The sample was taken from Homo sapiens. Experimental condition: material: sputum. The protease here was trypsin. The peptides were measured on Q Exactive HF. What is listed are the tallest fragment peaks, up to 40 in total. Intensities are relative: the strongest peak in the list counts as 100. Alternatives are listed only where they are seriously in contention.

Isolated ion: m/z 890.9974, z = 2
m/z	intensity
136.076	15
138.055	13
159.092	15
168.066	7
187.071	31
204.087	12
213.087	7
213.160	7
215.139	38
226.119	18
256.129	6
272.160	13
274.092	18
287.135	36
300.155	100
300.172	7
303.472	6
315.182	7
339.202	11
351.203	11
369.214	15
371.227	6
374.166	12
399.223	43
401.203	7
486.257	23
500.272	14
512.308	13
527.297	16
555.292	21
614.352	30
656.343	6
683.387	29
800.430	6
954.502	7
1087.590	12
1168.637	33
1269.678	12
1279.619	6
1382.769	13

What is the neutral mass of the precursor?
Mass (neutral) 1779.980 Da, computed as (m/z − 1.00728) × 2.

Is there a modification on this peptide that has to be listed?
Nope.

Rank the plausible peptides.
DALVLTPASLWKPSSPV 0.99

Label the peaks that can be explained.
b3: 300.155
b4: 399.223
y2: 215.139
y11: 1168.637
b2: 187.071
y6: 614.352
int(PASLWK): 683.387
y5: 486.257
int(PASLW): 555.292
W immonium: 159.092
int(PASL): 369.214
b5: 512.308
y13: 1382.769
a3: 272.160
y12: 1269.678
int(WK): 315.182
int(LV): 213.160
int(LW): 300.172
int(PAS): 256.129
y7: 800.430
a4: 371.227

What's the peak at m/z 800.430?
The annotation at m/z 800.430 is y7, which stands for the last 7 residues (WKPSSPV), charge 1+.